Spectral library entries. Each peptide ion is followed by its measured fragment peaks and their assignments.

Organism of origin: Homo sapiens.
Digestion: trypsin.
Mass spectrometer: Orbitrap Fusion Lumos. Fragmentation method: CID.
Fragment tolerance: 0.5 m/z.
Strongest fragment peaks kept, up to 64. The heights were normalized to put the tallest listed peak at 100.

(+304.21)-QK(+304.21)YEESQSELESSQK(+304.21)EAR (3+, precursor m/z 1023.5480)
492.10 -> 3.0
511.70 -> 2.3 y6²⁺
548.17 -> 3.8
579.35 -> 5.9
643.88 -> 3.5
676.56 -> 2.9
719.47 -> 3.1
737.65 -> 3.7
753.17 -> 2.2
781.28 -> 4.3
793.21 -> 3.0
865.43 -> 2.3 b2
867.35 -> 2.3
868.47 -> 2.3
891.94 -> 3.0 y13²⁺
915.86 -> 4.4 b10²⁺
935.40 -> 17.2 y5
948.50 -> 4.0
954.40 -> 3.0
955.67 -> 2.5
980.48 -> 8.9 b11²⁺
984.67 -> 2.1
1003.47 -> 3.4
1004.92 -> 3.8
1006.74 -> 4.4
1007.83 -> 3.1
1011.84 -> 2.8
1102.90 -> 3.0
1109.24 -> 4.3 y7
1139.97 -> 3.0
1158.43 -> 2.9
1286.45 -> 4.8 b5
1305.54 -> 2.3
1318.71 -> 9.9 y17²⁺
1319.68 -> 3.8
1326.16 -> 2.8
1334.65 -> 4.7
1371.51 -> 2.4
1394.01 -> 3.4
1401.84 -> 2.2
1411.26 -> 4.7
1412.09 -> 11.1 b16²⁺
1419.40 -> 3.5
1420.46 -> 20.8
1424.21 -> 2.4
1427.13 -> 4.1
1446.09 -> 9.5
1447.02 -> 7.3
1448.46 -> 28.5
1449.22 -> 8.7
1455.12 -> 16.2
1456.29 -> 14.3
1457.19 -> 100.0
1457.81 -> 47.5
1458.44 -> 4.9
1460.65 -> 2.9
1462.37 -> 4.2
1471.22 -> 9.0
1472.21 -> 4.1
1717.40 -> 5.4
1718.68 -> 2.3
1782.61 -> 2.4 y13
1783.32 -> 2.8
1960.05 -> 2.8
Reliability: 99%

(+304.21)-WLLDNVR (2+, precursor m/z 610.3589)
230.15 -> 2.5
305.20 -> 2.8
371.16 -> 6.0 y3-NH3
388.18 -> 70.1 y3
389.00 -> 4.9 y3 13C
451.24 -> 4.6
463.24 -> 10.2 a1
491.28 -> 18.2 b1
503.28 -> 4.9 y4
505.38 -> 3.0
511.75 -> 2.2
543.24 -> 2.3
545.39 -> 7.9
548.36 -> 2.5
553.68 -> 21.6
564.06 -> 2.8
566.24 -> 2.2
567.49 -> 3.7
571.91 -> 2.8
574.88 -> 3.9
576.01 -> 9.9
577.13 -> 3.0
579.18 -> 2.5
580.22 -> 2.3
582.28 -> 4.4
583.97 -> 5.0
585.20 -> 6.6
586.06 -> 4.8
589.35 -> 7.3
592.18 -> 9.0
593.29 -> 4.7
595.30 -> 4.0
598.23 -> 3.1 y5-H2O
601.30 -> 19.6 p-H2O²⁺
602.78 -> 3.9
604.22 -> 17.3 b2
640.97 -> 2.8
654.23 -> 2.4
677.40 -> 4.2
699.45 -> 2.8 b3-H2O
707.17 -> 3.8
717.34 -> 9.7 b3
729.26 -> 17.0 y6
756.54 -> 2.4
757.57 -> 5.4
761.18 -> 2.2
769.76 -> 3.0
807.39 -> 2.2
832.38 -> 68.8 b4
833.60 -> 5.1
915.39 -> 3.4
946.37 -> 7.3 b5
990.43 -> 8.1
991.40 -> 3.1
1045.69 -> 10.6 b6
1047.46 -> 2.7
1060.54 -> 3.7
1061.46 -> 2.6
1062.46 -> 38.2
1063.48 -> 7.0
1064.51 -> 100.0
1065.80 -> 4.4
1090.51 -> 3.0
1092.35 -> 4.7
Reliability: 95%

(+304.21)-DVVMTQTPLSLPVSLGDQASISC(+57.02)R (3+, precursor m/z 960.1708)
422.12 -> 59.3 y3
423.03 -> 11.3 y3 13C
531.42 -> 7.8
535.19 -> 12.1 y4
540.43 -> 23.4 b7²⁺
579.86 -> 8.2
618.24 -> 9.2 b3
622.22 -> 24.2 y5
623.15 -> 6.8 y5 13C
636.49 -> 9.7
645.39 -> 16.2 b9²⁺
670.70 -> 5.6
680.09 -> 15.3
689.07 -> 8.2
693.23 -> 7.9 y6
695.57 -> 38.8 y13²⁺
697.29 -> 5.3
727.99 -> 23.8
736.59 -> 73.5
745.63 -> 6.9
749.22 -> 14.8 b4
750.21 -> 5.5 b4 13C
752.14 -> 7.7 y14²⁺
795.14 -> 5.1
841.35 -> 20.1
843.67 -> 8.6 b13²⁺
850.39 -> 5.4 b5
900.90 -> 25.5 y17²⁺
921.50 -> 5.2
927.75 -> 14.0
934.39 -> 13.2 b15-H2O²⁺
936.22 -> 10.2 y8
942.36 -> 13.5
948.42 -> 11.8
950.63 -> 10.4
978.50 -> 17.1 b6
993.39 -> 35.4 y9
994.63 -> 16.1
1079.46 -> 47.8 b7
1080.55 -> 25.7 b7 13C
1093.68 -> 5.1 b18²⁺
1106.33 -> 5.8 y10
1107.35 -> 6.8
1120.60 -> 7.3
1129.38 -> 83.2 b19²⁺
1130.98 -> 6.0 y21²⁺
1163.96 -> 9.9
1172.89 -> 10.3 b20²⁺
1193.46 -> 21.2 y11
1194.48 -> 12.7 y11 13C
1211.48 -> 10.7
1220.49 -> 100.0
1229.33 -> 25.9 b21²⁺
1273.27 -> 5.1
1289.60 -> 8.2 b9
1376.62 -> 8.1 b10
1389.62 -> 62.3 y13
1390.61 -> 35.1 y13 13C
1391.48 -> 7.7
1471.67 -> 9.6 b11-H2O
1489.74 -> 51.0 b11
1490.81 -> 36.5 b11 13C
1492.08 -> 5.2
1685.78 -> 5.6
Reliability: 99%